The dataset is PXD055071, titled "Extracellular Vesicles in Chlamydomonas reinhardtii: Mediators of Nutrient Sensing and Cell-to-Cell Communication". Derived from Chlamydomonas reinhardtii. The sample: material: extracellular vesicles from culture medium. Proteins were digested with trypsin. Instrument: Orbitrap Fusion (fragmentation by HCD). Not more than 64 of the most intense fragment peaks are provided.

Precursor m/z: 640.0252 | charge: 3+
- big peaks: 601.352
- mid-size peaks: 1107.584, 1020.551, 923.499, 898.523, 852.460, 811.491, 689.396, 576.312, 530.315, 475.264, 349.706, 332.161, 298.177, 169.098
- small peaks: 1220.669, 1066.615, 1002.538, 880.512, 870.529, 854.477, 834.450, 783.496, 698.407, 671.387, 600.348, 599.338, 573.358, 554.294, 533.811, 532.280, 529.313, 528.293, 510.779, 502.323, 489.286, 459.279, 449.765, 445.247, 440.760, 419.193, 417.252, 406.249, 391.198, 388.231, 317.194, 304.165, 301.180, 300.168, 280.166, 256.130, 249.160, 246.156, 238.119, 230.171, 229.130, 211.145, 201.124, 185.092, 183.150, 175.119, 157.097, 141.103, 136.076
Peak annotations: 175.119 [y1]; 246.156 [y2]; 317.194 [y3]; 388.231 [y4]; 475.264 [y5]; 576.312 [y6]; 689.396 [y7]; 852.460 [y8]; 923.499 [y9]; 1020.551 [y10]; 510.779 [y10^2+]; 1107.584 [y11]; 554.294 [y11^2+]; 1220.669 [y12]; 459.279 [b3]; 530.315 [b4]; 601.352 [b5]; 698.407 [b6]; 811.491 [b7]; 898.523 [b8]; 1066.615 [b10]; 229.130 [y2-NH3]; 300.168 [y3-NH3]; 671.387 [y7-H2O]; 834.450 [y8-H2O]; 1002.538 [y10-H2O]; 880.512 [b8-H2O]; 502.323 [a4]; 573.358 [a5]; 783.496 [a7]; 870.529 [a8]; 141.103 [int. AP-CO]; 157.097 [int. SP-CO]; 169.098 [int. AP]; 183.150 [int. PI-CO]; 185.092 [int. SP]; 201.124 [int. IS]; 211.145 [int. PI]; 238.119 [int. SPA-H2O]; 256.130 [int. SPA]; 280.166 [int. PIS-H2O]; 298.177 [int. PIS]; 332.161 [int. PAY]; 419.193 [int. SPAY]; 445.247 [int. PAYL]; 136.076 [imm. Y]; 230.171 [tag ion]
Shortlist:
  (tmt)-AGTAAPISPAYLTSAAAR 0.99
PTMs: a TMT 6/10/11-plex tag on the N-terminus
Theoretical neutral mass: 1917.0523 Da
Error: +0.8 ppm
Intensity explained: 91%
Backbone bonds with an ion: 15 of 17
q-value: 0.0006
Order taken from the database: A1-T3